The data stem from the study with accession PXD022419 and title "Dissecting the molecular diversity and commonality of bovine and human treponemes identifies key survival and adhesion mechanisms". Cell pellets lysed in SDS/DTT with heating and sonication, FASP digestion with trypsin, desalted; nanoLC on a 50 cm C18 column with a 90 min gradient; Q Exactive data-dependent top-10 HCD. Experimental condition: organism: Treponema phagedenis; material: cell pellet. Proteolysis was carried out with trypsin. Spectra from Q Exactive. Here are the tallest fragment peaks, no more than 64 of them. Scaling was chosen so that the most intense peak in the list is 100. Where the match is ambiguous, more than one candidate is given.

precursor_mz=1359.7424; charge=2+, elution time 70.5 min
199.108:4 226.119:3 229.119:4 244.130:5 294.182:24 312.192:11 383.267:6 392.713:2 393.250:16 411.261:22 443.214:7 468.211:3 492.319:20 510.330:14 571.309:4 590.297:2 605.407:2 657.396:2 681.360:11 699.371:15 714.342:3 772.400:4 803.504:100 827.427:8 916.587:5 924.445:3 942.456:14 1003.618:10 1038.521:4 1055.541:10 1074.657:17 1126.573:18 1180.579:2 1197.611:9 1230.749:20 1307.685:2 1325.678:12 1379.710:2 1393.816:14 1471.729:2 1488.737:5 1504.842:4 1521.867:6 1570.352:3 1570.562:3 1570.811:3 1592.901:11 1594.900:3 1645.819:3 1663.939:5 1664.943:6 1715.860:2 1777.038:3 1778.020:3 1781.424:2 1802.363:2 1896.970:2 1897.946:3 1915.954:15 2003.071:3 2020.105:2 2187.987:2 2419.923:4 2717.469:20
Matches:
  IDVDKQQDLAAQYGVASIPTIVVFK (99%)
Calculated mass: 2717.4640 Da
Matched intensity: 82%
Bonds covered: 19 of 24
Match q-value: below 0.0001
Source protein: Thioredoxin (trxA, A0A0B7GX02)
Labelled peaks: 294.182 = y2, 393.250 = y3, 492.319 = y4, 605.407 = y5, 803.504 = y7, 916.587 = y8, 1003.618 = y9, 1074.657 = y10, 1230.749 = y12, 1393.816 = y13, 1521.867 = y14, 1592.901 = y15, 1663.939 = y16, 1777.038 = y17, 2020.105 = y19, 229.119 = b2, 443.214 = b4, 571.309 = b5, 699.371 = b6, 827.427 = b7, 942.456 = b8, 1055.541 = b9, 1126.573 = b10, 1197.611 = b11, 1325.678 = b12, 1488.737 = b13, 1715.860 = b16, 1504.842 = y14-NH3, 2003.071 = y19-NH3, 681.360 = b6-H2O, 924.445 = b8-H2O, 1038.521 = b9-NH3, 1180.579 = b11-NH3, 199.108 = internal PT, 244.130 = internal DK, 312.192 = internal IPT, 411.261 = internal PTIV, 510.330 = internal PTIVV, 657.396 = internal PTIVVF, 1664.943 = y16 M+1